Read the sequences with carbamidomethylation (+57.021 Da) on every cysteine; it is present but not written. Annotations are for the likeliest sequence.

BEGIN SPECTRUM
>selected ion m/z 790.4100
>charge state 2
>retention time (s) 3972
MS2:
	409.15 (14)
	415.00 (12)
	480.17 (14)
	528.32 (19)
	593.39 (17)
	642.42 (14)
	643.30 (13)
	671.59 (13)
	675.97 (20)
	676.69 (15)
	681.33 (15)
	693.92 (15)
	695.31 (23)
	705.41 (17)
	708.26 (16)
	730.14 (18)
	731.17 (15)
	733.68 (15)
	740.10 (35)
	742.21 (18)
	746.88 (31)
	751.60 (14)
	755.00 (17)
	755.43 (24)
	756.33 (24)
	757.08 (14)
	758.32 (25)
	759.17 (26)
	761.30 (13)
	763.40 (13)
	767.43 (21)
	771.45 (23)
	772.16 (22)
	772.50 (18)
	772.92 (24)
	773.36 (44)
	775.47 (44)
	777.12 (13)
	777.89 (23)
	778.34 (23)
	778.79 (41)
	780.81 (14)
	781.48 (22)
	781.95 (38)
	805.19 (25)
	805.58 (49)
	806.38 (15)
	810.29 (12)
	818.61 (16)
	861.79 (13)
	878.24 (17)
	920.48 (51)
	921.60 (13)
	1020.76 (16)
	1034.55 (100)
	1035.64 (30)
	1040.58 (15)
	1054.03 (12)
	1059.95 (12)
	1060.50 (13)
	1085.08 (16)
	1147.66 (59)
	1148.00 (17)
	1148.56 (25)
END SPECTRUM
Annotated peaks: 409.15: y3, 480.17: y4, 528.32: b5-H2O, 593.39: y5, 642.42: b6-H2O, 775.47: b7, 781.48: p-H2O 2+, 805.58: y7, 806.38: y7 iso1, 920.48: y8, 921.60: y8 iso1, 1034.55: y9, 1035.64: y9 iso1, 1147.66: y10
Proposed peptide: FATILNDPDLASFR
Estimated confidence: 99%
Precursor error: +0.8 ppm | Bond coverage: 7 of 13 | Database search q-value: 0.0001 | Stretches of unproven order: F1-I4, P8-D9, S12-R14

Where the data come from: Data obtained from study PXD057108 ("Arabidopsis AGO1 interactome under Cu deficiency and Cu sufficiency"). Biological source: Arabidopsis thaliana. Sample conditions: strain: Col-0; material: seedlings; time: 12 days growth; extract: Strep-Tactin affinity purification of TST-AGO1 complexes. enzyme=trypsin. Mass spectrometer Orbitrap Fusion, fragmentation CID. Fragment masses are of low resolution, good to about 0.5 m/z.